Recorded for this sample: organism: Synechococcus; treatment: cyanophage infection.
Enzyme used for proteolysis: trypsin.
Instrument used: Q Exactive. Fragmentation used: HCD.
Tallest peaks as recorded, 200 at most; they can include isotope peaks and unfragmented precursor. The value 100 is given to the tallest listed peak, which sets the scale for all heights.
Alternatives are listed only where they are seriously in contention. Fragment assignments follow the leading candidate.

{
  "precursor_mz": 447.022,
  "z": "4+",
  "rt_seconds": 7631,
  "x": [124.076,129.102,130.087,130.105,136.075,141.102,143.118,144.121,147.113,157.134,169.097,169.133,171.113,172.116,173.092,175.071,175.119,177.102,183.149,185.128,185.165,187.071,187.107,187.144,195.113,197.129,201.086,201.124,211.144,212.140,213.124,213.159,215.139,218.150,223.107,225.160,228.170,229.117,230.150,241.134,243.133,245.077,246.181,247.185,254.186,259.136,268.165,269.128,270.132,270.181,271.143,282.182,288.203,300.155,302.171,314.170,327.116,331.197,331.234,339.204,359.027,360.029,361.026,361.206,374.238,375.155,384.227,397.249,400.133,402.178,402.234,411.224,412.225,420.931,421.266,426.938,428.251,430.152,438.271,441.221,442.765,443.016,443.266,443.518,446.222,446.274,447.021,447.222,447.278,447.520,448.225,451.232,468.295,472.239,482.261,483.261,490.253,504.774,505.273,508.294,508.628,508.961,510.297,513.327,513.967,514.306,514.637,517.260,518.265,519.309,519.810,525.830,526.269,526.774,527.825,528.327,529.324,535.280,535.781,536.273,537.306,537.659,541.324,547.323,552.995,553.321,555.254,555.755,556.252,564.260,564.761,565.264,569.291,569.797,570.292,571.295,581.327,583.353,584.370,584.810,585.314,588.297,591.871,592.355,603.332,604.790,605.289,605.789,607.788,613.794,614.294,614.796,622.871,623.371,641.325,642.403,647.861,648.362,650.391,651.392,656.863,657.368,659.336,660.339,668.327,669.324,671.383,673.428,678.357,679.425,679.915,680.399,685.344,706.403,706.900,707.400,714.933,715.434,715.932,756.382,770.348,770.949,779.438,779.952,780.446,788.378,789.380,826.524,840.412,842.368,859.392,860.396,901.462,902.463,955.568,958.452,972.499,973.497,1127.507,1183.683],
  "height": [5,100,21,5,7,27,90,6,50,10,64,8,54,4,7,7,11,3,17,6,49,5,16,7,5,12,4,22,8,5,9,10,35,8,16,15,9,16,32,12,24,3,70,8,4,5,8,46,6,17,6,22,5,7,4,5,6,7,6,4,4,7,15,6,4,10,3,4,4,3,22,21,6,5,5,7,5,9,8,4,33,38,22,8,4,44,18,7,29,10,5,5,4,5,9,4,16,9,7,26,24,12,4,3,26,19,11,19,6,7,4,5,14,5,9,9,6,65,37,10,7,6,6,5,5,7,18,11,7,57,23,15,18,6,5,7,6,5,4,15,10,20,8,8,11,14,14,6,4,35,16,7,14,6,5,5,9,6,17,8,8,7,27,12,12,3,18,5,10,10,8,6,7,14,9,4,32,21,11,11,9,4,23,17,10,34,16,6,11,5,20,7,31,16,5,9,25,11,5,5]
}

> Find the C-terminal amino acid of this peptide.
Lysine, symbol K.

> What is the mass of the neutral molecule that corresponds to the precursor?
Multiplying (m/z − 1.00728) by 4 gives a neutral mass of 1784.059 Da.

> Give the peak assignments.
y1 +K (147.113), y2 +V (246.181), y3 +D (361.206), y4 +E (490.253), y5 +L (603.332), y5^2 (302.171), y10^2 (622.871), y12^2 +AI (714.933), y14^3 +VE (552.995), b2 +KV (228.170), b4 +EA (428.251), b9^2 (527.825), b10^2 +K (591.871), b13^3 +LED (513.967), y1-H2O (129.102), y1-NH3 (130.087), y4-H2O (472.239), b2-NH3 (211.144), b3-H2O (339.204), b4-NH3 (411.224), b7-NH3^2 (397.249), b9-NH3^2 (519.309), b10-NH3^2 (583.353), p-NH3^4 (442.765), p^4 (447.021), y1-H2O iso1 (130.105), y2 iso1 (247.185), b4-NH3 iso1 (412.225), p-NH3^4 iso1 (443.016), p-NH3^4 iso2 (443.266), p-NH3^4 iso3 (443.518), b13^3 iso1 (514.306), b13^3 iso2 (514.637), b9-NH3^2 iso1 (519.810), b9^2 iso1 (528.327), y10^2 iso1 (623.371), y12^2 iso1 (715.434), y12^2 iso2 (715.932)

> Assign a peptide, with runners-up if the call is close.
- KVEAIIRPFKLEDVK: 95%

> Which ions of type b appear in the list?
b2, b4, b9, b10 and b13.

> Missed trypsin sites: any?
Missed cleavages: 2; C-terminal to K1 and K10.

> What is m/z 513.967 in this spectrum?
mz=513.967; ion=b13^3; description=the first 13 residues (KVEAIIRPFKLED), charge 3+